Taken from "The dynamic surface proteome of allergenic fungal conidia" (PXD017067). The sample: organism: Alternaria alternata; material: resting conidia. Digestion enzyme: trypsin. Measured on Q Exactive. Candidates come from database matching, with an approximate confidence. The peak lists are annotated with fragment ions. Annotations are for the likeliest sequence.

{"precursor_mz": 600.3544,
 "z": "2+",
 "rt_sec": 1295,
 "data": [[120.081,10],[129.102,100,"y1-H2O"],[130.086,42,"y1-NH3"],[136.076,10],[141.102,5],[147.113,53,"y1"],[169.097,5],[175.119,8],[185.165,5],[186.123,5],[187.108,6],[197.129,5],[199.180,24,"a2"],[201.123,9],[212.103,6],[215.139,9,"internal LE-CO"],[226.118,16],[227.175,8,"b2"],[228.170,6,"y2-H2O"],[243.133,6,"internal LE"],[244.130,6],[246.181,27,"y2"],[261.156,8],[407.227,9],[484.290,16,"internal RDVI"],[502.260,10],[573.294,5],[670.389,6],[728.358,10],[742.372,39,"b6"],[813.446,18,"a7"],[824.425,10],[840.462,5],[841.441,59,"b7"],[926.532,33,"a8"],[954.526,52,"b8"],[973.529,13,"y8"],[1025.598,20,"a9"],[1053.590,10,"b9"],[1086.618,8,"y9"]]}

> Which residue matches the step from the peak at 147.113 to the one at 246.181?
gap=99.068; residue=valine (V); residue mass=99.068

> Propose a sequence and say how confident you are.
#1 ILEDRDVIVK | confident

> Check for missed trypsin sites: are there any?
1 missed, following R5.

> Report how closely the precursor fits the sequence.
The m/z should be 600.3533 in theory, so the error is +1.8 ppm.

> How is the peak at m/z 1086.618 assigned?
Peak at m/z 1086.618, assigned y9: the last 9 residues (LEDRDVIVK), charge 1+.